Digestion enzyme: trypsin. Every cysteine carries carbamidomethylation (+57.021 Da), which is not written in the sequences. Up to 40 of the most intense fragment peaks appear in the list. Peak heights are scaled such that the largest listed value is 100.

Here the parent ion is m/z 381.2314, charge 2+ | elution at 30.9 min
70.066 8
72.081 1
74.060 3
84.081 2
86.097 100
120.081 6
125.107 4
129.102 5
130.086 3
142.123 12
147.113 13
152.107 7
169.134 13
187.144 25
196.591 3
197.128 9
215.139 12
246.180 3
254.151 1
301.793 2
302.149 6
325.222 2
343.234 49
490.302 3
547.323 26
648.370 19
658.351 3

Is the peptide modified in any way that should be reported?
None.

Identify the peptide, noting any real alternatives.
LTGFPVK
Chance of being right: 99%

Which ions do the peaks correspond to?
- 70.066: imm P
- 72.081: imm V
- 74.060: imm T
- 84.081: imm K-NH3
- 86.097: imm L/I
- 120.081: imm F
- 129.102: y1-H2O+
- 130.086: y1-NH3+
- 147.113: y1+
- 187.144: a2+
- 197.128: b2-H2O+
- 215.139: b2+
- 246.180: y2+
- 254.151: b3-H2O+
- 302.149: GFP internal
- 325.222: y3-H2O+
- 343.234: y3+
- 490.302: y4+
- 547.323: y5+
- 648.370: y6+

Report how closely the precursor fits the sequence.
The deviation from the calculated m/z of 381.2314 is -0.1 ppm.

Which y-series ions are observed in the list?
y1, y2, y3, y4, y5 and y6.